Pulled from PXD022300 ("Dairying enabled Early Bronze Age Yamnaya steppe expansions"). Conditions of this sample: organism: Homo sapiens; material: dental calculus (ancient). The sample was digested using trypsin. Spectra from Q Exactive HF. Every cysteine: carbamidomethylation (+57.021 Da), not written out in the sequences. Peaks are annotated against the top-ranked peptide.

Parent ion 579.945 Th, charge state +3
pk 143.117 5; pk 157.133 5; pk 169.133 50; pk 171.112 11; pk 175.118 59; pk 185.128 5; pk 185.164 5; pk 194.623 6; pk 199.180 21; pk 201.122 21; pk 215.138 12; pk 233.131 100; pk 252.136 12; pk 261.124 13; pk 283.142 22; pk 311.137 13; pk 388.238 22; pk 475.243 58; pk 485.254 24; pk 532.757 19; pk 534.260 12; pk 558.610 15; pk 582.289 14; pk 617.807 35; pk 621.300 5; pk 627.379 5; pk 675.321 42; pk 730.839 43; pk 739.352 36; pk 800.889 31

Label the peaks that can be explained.
y1 +R = 175.12, y3 +GR = 388.24, y3(2+) = 194.62, y4(2+) +N(deam) = 252.14, y8(2+) = 475.24, y9(2+) +D = 532.76, y10(2+) +V = 582.29, y11(2+) +A = 617.81, y12(2+) +D = 675.32, y13(2+) +Q = 739.35, b2 +M(ox)L = 261.12, y4-18 = 485.25, y13-17(2+) = 730.84, a2 = 233.13, prec-64(3+) = 558.61, internal AV-28 = 143.12, internal AL-28 = 157.13, internal AV = 171.11, internal AL = 185.13

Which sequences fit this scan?
M(ox)LQDAVDALFDN(deam)GRR, probability 98%

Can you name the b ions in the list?
b2.

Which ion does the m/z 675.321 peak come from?
At m/z 675.321: y12(2+), corresponding to the last 12 residues (DAVDALFDNGRR), charge 2+.

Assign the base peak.
m/z 233.131 corresponds to a2, i.e. the first 2 residues (ML), charge 1+, minus CO.

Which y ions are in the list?
y1, y3, y4, y8, y9, y10, y11, y12 and y13.